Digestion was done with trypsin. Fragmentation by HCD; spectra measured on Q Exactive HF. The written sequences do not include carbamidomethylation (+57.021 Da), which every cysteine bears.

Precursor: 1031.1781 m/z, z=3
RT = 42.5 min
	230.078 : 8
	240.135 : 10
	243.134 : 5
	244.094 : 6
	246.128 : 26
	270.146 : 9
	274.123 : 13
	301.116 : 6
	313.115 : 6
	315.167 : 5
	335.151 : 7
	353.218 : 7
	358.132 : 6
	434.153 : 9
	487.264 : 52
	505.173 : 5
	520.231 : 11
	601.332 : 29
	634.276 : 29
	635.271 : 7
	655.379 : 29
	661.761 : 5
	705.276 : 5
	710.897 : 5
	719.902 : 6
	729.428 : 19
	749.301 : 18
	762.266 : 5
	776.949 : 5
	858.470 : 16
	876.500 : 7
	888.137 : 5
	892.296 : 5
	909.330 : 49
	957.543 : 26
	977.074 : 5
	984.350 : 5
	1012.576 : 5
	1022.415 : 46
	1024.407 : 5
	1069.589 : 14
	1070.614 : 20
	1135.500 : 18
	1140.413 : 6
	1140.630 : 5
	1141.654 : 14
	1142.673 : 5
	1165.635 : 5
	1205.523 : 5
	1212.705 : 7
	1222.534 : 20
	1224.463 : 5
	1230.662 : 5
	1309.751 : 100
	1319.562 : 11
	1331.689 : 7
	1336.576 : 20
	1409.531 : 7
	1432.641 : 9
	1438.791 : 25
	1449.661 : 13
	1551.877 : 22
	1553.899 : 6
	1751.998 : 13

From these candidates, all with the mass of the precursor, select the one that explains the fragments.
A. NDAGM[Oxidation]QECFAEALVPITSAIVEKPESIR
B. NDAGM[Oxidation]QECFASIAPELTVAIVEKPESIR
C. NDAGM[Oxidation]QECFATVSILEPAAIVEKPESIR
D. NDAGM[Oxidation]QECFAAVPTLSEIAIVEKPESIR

Option C, NDAGM[Oxidation]QECFATVSILEPAAIVEKPESIR. In terms of matched b and y ions, the counts are 15 for A, 15 for B, 21 for C and 13 for D.

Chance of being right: 0.99
Peak annotations: 230.078: b2, 240.135: int PAA, 243.134: int LE, 244.094: int DAG, 301.116: b3, 353.218: int PAAI, 358.132: b4, 505.173: b5, 601.332: y5, 655.379: y12++, 710.897: y13-H2O++, 719.902: y13++, 729.428: y6, 762.266: b7, 858.470: y7, 876.500: y16++, 957.543: y8, 1070.614: y9, 1140.413: b10, 1141.654: y10, 1165.635: y21++, 1212.705: y11, 1309.751: y12, 1438.791: y13, 1551.877: y14, 1751.998: y16